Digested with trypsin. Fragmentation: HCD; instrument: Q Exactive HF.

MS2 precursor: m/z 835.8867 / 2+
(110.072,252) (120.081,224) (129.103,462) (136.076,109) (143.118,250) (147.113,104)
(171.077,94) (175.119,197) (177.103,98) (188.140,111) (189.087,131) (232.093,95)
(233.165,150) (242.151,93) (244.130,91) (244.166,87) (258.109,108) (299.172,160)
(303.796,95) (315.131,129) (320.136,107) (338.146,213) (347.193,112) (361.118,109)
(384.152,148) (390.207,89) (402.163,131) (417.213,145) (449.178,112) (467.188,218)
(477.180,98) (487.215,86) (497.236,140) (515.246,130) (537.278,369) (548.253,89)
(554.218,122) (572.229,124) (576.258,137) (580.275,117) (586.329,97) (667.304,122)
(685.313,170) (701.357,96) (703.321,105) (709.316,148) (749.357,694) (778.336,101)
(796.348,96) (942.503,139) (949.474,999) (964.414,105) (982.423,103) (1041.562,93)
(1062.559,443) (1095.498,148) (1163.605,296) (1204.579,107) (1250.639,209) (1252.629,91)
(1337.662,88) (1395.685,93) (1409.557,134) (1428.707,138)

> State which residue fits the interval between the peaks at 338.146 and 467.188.
With a residue mass of 129.043, glutamate (E) matches the gap of 129.042.

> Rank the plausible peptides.
EAHELESWINDKEA
ID confidence: confident, 99%

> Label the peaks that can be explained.
imm. H: 110.072
b4: 467.188
b3: 338.146
b9: 1095.498
b6: 709.316
y5: 576.258
y11(2+): 667.304
b5: 580.275
b4-H2O: 449.178
y3: 347.193
y10: 1204.579
b3-H2O: 320.136
b8-H2O: 964.414
b8: 982.423
b7-H2O: 778.336
b7: 796.348
b9(2+): 548.253
internal NDKE: 487.215